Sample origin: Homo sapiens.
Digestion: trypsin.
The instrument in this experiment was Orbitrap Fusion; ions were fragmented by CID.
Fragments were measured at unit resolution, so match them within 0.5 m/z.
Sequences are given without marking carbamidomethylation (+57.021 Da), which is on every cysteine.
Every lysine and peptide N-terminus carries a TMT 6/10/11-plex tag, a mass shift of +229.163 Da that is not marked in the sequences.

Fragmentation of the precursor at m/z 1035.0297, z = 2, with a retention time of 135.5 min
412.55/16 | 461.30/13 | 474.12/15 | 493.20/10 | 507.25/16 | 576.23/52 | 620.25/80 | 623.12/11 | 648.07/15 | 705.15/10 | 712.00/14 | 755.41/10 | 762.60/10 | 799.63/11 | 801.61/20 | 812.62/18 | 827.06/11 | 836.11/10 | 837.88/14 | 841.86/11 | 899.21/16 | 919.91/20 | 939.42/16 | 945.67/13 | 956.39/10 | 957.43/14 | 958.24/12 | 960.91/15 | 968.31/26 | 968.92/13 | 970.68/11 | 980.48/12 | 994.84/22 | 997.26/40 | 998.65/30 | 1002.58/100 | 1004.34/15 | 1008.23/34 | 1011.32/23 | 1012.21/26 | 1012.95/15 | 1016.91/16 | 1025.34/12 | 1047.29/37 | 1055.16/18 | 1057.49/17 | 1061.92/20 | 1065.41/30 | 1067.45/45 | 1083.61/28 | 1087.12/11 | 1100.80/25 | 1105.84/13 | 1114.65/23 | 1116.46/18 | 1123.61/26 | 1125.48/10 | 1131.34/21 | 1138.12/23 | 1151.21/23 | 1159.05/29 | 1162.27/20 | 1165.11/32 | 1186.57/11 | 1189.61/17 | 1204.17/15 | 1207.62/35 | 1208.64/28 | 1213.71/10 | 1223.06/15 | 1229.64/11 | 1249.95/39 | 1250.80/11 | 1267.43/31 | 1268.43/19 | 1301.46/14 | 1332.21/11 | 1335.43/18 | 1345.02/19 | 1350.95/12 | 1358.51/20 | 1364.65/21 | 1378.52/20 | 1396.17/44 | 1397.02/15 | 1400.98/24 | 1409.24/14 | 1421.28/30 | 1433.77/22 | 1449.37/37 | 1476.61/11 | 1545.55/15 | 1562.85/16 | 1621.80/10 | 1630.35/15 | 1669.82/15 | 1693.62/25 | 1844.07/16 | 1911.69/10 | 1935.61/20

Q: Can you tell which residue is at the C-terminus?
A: K, that is, lysine.

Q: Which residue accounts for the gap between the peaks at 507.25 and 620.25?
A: That is a gap of 113.00, so it matches leucine or isoleucine (L/I) (residue mass 113.08).

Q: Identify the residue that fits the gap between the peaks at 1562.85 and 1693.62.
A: Difference 130.77, in line with methionine (M) (residue mass 131.04).

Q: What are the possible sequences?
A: ACDESFQPLGDIMK
Match confidence: 99%

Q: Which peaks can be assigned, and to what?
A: 461.30 is b2; 507.25 is y2; 576.23 is b3; 620.25 is y3; 705.15 is b4; 939.42 is b6; 1002.58 is y7; 1067.45 is b7; 1364.65 is y10; 1449.37 is b11; 1545.55 is b12-NH3; 1562.85 is b12; 1693.62 is b13

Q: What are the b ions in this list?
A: b2, b3, b4, b6, b7, b11, b12 and b13.